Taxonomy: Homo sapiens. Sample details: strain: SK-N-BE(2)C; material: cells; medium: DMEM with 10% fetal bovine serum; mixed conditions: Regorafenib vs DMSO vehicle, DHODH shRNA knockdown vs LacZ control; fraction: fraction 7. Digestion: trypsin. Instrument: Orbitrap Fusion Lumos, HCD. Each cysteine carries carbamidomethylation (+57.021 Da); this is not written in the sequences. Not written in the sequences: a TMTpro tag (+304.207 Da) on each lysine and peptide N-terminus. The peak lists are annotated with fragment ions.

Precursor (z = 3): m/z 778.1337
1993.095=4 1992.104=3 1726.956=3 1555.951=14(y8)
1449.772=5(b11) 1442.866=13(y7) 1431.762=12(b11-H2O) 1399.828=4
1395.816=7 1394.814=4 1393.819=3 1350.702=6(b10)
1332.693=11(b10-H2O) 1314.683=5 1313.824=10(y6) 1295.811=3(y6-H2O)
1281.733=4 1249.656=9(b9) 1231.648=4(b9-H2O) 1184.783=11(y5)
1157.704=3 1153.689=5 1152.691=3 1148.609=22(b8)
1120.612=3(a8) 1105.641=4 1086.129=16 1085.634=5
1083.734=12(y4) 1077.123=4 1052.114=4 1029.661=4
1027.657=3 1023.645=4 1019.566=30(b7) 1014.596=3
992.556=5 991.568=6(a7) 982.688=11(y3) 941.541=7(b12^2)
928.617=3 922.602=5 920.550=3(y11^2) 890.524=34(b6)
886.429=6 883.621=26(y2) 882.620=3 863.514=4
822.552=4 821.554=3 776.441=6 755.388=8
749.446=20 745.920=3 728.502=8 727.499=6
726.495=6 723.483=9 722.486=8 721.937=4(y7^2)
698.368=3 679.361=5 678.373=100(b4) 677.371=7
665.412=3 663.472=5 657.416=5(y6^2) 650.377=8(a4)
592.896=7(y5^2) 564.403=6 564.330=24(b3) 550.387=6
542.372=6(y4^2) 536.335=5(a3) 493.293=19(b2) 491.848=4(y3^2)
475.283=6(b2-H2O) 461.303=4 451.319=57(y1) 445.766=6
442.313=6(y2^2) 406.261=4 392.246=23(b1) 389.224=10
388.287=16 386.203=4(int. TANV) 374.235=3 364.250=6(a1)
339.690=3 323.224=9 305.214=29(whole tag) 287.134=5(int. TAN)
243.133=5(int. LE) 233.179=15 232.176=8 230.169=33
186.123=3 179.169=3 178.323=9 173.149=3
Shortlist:
1) STANVLEETTVKK (almost certain, 99%)
Mods: only the fixed ones
Molecular formula: C84[13C]21H181N19[15N]6O32
Precursor mass error: -1.6 ppm
Cleavages seen: 12 of 12
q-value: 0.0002
Species: Homo sapiens
Residues whose order the peaks leave open: none